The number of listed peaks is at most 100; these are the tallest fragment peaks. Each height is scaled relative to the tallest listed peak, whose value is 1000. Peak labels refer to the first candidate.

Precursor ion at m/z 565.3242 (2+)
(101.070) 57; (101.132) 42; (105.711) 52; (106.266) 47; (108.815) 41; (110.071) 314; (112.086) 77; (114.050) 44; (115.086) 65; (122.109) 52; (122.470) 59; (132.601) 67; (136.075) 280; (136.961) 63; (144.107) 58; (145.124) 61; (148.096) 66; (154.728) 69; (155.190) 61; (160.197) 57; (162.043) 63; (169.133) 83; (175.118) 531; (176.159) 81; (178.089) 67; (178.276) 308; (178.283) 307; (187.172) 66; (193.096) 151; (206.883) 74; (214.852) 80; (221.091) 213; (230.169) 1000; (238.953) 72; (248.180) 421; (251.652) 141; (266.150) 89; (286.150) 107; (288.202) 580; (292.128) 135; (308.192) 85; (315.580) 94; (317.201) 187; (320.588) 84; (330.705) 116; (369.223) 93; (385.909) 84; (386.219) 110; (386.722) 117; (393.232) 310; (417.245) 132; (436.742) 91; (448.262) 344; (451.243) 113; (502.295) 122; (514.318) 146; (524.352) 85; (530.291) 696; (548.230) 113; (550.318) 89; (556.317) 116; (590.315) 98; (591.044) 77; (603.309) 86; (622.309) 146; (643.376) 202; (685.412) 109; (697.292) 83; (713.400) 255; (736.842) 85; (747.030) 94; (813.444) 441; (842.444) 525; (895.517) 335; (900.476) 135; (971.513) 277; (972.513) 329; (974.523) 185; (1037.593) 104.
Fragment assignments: y1 (175.118), y2 (288.202), y3 (417.245), y5 (603.309), y7 (813.444), b1 (317.201), b5 (713.400), b6 (842.444), parent-H2O++ (556.317), Imm-R-NH3 (112.086), cleaved tag (230.169)
Proposed peptide: [TMT6plex]-SPLGEELR, almost certain
Calculated monoisotopic mass: 1128.6342 Da
Precursor error: -0.3 ppm
Explained intensity: 30%
Backbone bonds with an ion: 5 of 7
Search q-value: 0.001
Measured neutral mass: 1128.634 Da
Specificity: one end was not made by the enzyme
Stretches of unproven order: P2-L3, G4-E5

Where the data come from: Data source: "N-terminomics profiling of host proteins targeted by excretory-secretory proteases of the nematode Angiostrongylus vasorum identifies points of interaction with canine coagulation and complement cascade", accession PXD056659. The study's record names Canis lupus familiaris and Angiostrongylus vasorum. The sample: material: serum; health: healthy; tmt channels: Angiostrongylus vasorum ESP-treated and PBS control, 5 dogs each; extract: post-polymer N-terminal peptides (TAILS). Proteins were subjected to digestion with trypsin. Fragmentation: HCD; instrument: Orbitrap Fusion Lumos.